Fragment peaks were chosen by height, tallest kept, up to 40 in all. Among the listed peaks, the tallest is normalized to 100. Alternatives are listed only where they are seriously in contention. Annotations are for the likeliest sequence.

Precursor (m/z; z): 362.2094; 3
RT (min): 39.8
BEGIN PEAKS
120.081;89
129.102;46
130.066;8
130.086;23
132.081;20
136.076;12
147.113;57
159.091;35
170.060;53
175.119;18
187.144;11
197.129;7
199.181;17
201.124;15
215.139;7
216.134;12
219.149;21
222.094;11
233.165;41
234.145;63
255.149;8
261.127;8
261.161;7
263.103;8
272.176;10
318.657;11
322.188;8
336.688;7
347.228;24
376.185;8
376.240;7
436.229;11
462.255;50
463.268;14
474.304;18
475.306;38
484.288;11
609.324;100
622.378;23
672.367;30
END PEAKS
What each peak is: 129.10 [y1-H2O], 130.09 [y1-NH3], 147.11 [y1], 159.09 [imm(W)], 272.18 [a2], 336.69 [y6++], 672.37 [y6]
Best candidate: WLLSSHTIK [0.90]
Modified residues: none
Theoretical neutral mass: 1083.6077 Da
Precursor error: -1.2 ppm
Explained intensity: 22%
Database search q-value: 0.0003
Taxon: Dicentrarchus labrax
Precursor neutral mass: 1083.606 Da
Stretches of unproven order: W1-L3, S4-I8

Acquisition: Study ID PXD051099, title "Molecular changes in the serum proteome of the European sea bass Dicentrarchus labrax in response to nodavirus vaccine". The sample was obtained from Dicentrarchus labrax. Sample details: material: blood serum. Protease: trypsin. Run on Orbitrap Exploris 480.